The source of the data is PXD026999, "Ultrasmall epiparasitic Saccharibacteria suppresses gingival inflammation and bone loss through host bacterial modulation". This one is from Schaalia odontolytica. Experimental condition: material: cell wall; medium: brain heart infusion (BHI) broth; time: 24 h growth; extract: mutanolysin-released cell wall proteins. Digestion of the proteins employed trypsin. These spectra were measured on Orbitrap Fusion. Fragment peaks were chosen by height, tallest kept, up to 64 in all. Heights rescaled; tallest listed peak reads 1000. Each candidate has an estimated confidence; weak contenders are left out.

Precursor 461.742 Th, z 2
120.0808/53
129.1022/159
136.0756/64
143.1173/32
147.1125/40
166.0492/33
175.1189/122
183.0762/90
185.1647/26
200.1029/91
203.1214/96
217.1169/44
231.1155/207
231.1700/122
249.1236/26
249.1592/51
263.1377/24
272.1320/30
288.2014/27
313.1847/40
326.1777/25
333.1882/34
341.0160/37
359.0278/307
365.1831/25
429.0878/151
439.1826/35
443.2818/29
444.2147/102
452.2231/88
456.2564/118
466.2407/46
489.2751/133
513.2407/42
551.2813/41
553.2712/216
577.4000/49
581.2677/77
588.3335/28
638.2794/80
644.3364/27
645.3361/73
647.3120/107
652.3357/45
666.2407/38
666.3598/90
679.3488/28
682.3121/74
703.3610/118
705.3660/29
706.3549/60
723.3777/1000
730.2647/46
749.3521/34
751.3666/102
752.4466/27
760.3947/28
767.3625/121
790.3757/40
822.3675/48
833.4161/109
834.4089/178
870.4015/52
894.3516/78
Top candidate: AQGLTYNR - 98%
PTMs: none
Molecular formula: C39H63N13O13
Calculated mass: 921.4668 Da
Matched intensity: 37%
Backbone bonds with an ion: 5 of 7
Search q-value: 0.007
Source protein: Large ribosomal subunit protein bL20 (rplT, A0A0V8RR52)
Residues: 71-78
Protein's organism: Schaalia odontolytica
Precursor neutral mass: 921.469 Da
Order taken from the database: A1-Q2, Y6-N7
Identified fragments:
Y immonium 136.0756
y1 175.1189
b2-NH3 183.0762
b2 200.1029
y2-NH3 272.1320
y3 452.2231
y4 553.2712
y5 666.3598
y6-H2O 705.3660
y6-NH3 706.3549
y6 723.3777
y7-NH3 834.4089